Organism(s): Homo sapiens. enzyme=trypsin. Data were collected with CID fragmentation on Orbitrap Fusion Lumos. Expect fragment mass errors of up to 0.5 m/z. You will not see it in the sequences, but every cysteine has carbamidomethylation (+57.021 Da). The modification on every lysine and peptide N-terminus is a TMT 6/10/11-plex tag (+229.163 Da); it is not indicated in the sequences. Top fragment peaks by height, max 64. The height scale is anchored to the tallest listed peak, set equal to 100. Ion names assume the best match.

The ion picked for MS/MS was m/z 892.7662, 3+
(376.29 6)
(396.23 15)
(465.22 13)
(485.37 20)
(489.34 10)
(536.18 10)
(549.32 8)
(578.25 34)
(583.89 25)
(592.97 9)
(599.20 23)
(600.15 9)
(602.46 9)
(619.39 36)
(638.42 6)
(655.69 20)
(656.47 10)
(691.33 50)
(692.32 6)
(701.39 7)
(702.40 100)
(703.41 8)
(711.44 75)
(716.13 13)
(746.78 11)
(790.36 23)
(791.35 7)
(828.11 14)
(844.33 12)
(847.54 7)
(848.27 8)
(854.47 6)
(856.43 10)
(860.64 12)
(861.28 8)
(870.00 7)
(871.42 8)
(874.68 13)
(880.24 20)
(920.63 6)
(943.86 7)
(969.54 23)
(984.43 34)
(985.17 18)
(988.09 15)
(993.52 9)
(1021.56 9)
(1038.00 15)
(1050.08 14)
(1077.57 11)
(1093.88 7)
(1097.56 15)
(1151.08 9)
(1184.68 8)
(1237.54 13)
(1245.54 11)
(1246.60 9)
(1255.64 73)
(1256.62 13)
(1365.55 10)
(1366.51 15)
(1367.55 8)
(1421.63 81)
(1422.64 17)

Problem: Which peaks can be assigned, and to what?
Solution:
m/z 578.25: y4
m/z 691.33: y5 +L
m/z 790.36: y6 +V
m/z 1077.57: y8 +WT
m/z 1237.54: y9 +C
m/z 1421.63: y11 +PS
m/z 711.44: y11++
m/z 746.78: y12++ +A
m/z 854.47: y14++ +QS
m/z 988.09: y17++ +PGL
m/z 702.40: b4
m/z 856.43: b6 +PG
m/z 969.54: b7 +L
m/z 1097.56: b8 +Q
m/z 549.32: b8++
m/z 1184.68: b9 +S
m/z 592.97: b9++
m/z 1255.64: b10 +A
m/z 943.86: b15++
m/z 993.52: b16++ +V
m/z 1050.08: b17++ +L
m/z 984.43: b16-H2O++
m/z 619.39: y9++ or b10-H2O++
m/z 692.32: y5 iso1
m/z 703.41: b4 iso1
m/z 1256.62: b10 iso1
m/z 1422.64: y11 iso1

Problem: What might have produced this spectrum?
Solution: M(ox)PEVPGLQSAPSCWTVLCQDR
Confidence in the match: very high, 99%

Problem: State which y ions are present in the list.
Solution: y4, y5, y6, y8, y9, y11, y12, y14 and y17.

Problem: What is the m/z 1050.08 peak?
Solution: The identity of the m/z 1050.08 peak is b17++: the first 17 residues (MPEVPGLQSAPSCWTVL), charge 2+.